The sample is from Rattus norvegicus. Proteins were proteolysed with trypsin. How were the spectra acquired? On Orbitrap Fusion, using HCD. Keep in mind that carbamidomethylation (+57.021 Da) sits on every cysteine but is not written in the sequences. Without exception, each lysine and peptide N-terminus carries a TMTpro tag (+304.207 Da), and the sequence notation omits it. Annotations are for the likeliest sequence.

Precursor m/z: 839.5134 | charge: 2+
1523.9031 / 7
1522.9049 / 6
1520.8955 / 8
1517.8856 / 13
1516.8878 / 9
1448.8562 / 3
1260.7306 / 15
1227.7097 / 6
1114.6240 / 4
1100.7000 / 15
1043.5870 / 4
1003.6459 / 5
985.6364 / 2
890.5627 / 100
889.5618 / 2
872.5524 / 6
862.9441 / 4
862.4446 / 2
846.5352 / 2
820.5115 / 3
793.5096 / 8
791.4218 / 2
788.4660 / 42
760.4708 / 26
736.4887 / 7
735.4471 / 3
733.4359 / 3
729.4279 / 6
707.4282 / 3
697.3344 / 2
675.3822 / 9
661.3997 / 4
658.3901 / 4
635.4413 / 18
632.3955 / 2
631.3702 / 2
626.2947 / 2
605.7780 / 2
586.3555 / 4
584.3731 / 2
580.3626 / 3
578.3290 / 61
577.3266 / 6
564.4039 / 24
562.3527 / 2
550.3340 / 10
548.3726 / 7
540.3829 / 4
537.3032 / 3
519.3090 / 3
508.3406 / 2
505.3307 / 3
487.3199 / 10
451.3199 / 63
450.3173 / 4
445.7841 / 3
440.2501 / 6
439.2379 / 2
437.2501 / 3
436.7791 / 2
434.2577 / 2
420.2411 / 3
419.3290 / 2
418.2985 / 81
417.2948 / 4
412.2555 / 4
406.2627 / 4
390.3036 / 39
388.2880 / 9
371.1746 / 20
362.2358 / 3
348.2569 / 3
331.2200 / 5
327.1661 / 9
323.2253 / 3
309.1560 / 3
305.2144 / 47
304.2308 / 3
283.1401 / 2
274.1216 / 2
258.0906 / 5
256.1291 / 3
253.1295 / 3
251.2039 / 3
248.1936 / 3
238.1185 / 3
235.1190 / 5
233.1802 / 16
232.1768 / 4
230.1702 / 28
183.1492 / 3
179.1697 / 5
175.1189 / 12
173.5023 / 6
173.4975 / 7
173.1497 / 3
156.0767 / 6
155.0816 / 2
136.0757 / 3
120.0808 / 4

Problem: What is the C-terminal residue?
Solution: That is lysine (K).

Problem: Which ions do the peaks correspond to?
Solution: 451.3199 [y1 +K], 564.4039 [y2 +L], 635.4413 [y3 +A], 736.4887 [y4 +T], 793.5096 [y5 +G], 890.5627 [y6 +P], 445.7841 [y6(2+)], 1003.6459 [y7 +L], 1100.7000 [y8 +P], 1260.7306 [y9 +C], 418.2985 [b1 +I], 578.3290 [b2 +C], 675.3822 [b3 +P], 788.4660 [b4 +L], 1043.5870 [b7 +PGT], 1114.6240 [b8 +A], 1227.7097 [b9 +L], 872.5524 [y6-H2O], 436.7791 [y6-H2O(2+)], 985.6364 [y7-H2O], 390.3036 [a1], 550.3340 [a2], 760.4708 [a4], 155.0816 [int(PG)], 238.1185 [int(PGT-H2O)], 256.1291 [int(PGT)], 258.0906 [int(CP)], 327.1661 [int(PGTA)], 371.1746 [int(CPL)], 440.2501 [int(PGTAL)], 537.3032 [int(PLPGTA)], 305.2144 [tag ion]

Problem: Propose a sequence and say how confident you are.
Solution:
- ICPLPGTALK (very strong)

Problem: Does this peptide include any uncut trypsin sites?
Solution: Zero.

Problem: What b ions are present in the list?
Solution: b1, b2, b3, b4, b7, b8 and b9.

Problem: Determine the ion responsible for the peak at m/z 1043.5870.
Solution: m/z 1043.5870 corresponds to b7, i.e. the first 7 residues (ICPLPGT), charge 1+.